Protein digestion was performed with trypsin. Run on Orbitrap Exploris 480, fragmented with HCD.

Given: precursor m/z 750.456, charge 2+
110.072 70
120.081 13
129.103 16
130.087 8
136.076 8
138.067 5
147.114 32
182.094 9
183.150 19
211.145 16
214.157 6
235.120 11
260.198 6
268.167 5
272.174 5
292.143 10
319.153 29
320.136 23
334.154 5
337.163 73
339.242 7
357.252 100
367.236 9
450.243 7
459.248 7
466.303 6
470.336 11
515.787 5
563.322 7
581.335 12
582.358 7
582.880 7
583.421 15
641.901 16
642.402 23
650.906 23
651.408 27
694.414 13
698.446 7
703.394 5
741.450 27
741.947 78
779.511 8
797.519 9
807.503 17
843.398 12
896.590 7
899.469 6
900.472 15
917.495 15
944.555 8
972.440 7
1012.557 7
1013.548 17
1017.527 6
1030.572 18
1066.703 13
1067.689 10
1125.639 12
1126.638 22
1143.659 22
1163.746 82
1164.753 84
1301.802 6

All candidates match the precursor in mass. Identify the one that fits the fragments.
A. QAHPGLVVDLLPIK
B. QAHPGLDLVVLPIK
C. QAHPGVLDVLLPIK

It's A: QAHPGLVVDLLPIK. Matched b and y ions stand at 18 for A, 12 for B and 16 for C.

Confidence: very strong
Fragment annotation:
mz,ion
110.072,imm H
129.103,y(1)-H2O
130.087,y(1)-NH3
147.114,y(1)
182.094,b(2)-H2O
183.150,LP-CO internal
211.145,LP internal
235.120,HP internal
260.198,y(2)
268.167,PGL internal
292.143,HPG internal
319.153,b(3)-H2O
320.136,b(3)-NH3
337.163,b(3)
339.242,y(3)-H2O
357.252,y(3)
367.236,PGLV internal
450.243,b(9)-H2O 2+
459.248,b(9) 2+
466.303,PGLVV internal
470.336,y(4)
515.787,b(10) 2+
563.322,b(11)-H2O 2+
581.335,PGLVVD internal
583.421,y(5)
641.901,y(12)-H2O 2+
642.402,y(12)-H2O 2+ isotope
650.906,y(12) 2+
651.408,y(12) 2+ isotope
698.446,y(6)
703.394,b(7)
741.450,precursor-H2O 2+
741.947,precursor-NH3 2+
779.511,y(7)-H2O
797.519,y(7)
896.590,y(8)
917.495,b(9)
1012.557,b(10)-H2O
1013.548,b(10)-NH3
1030.572,b(10)
1066.703,y(10)
1125.639,b(11)-H2O
1126.638,b(11)-NH3
1143.659,b(11)
1163.746,y(11)
1164.753,y(11) isotope